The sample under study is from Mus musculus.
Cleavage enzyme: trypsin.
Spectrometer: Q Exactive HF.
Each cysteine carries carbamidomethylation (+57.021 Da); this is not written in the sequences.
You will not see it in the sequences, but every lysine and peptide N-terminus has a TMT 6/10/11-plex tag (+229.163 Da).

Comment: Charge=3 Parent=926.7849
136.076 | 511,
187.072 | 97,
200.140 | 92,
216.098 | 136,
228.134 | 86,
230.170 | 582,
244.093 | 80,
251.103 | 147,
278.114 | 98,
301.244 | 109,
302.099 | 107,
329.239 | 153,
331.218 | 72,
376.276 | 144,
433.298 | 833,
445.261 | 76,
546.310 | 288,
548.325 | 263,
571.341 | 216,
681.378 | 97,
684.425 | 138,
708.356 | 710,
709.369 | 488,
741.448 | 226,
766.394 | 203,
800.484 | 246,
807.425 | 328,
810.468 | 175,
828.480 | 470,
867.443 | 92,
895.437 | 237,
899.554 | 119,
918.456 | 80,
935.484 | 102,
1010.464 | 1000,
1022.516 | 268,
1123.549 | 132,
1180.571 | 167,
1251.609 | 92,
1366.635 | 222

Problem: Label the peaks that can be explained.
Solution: y_1 +K = 376.276, y_2 +G = 433.298, y_3 +D = 548.325, y_4 +C = 708.356, y_5 +V = 807.425, y_6 +Q = 935.484, y_7 +S = 1022.516, b_1 +T = 331.218, b_3 +GG = 445.261, b_4 +T = 546.310, b_5 +Y = 709.369, b_6 +G = 766.394, b_7 +E = 895.437, b_8 +D = 1010.464, b_9 +L = 1123.549, b_10 +G = 1180.571, b_11 +A = 1251.609, b_12 +D = 1366.635, y_6-NH3 = 918.456, a_5 = 681.378, a_7 = 867.443, int(GE) = 187.072, int(NL-CO) = 200.140, int(SQ) = 216.098, int(NL) = 228.134, int(GAD) = 244.093, int(YN) = 278.114, int(GED) = 302.099, immonium Y = 136.076, cleaved tag = 230.170

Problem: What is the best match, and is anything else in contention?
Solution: TGGTYGEDLGADYNLSQVCDGK, probability 99%

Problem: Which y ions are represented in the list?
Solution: y1, y2, y3, y4, y5, y6 and y7.